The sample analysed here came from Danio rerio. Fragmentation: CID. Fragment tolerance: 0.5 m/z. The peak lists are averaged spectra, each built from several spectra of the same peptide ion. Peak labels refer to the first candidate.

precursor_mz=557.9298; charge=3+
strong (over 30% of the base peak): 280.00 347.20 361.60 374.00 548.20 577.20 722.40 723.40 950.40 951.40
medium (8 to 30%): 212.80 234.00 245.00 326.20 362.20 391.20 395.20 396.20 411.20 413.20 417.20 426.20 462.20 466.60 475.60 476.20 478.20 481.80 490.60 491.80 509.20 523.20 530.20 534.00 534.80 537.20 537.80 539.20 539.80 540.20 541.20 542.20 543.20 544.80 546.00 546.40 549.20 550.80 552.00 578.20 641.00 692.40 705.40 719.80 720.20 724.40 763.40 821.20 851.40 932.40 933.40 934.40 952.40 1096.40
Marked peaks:
ion	m/z
y(2) +SK	234.00
y(3) +L	347.20
y(4) +D	462.20
y(6) +YP	722.40
y(6)++	361.60
y(7) +E	851.40
y(7)++	426.20
y(9)++ +DE	548.20
b(3) +LNY	391.20
b(4) +S	478.20
b(5) +V	577.20
b(6) +D	692.40
b(7)++ +E	411.20
b(8) +E	950.40
b(8)++	476.20
b(12)++	719.80
b(13)++ +S	763.40
b(8)-H2O	932.40
p-H2O+++	552.00
b(5) 13C	578.20
y(6) 13C	723.40
b(8) 13C	951.40
Top candidate: LNYSVDEEYPDLSK
Certainty: secure, 99%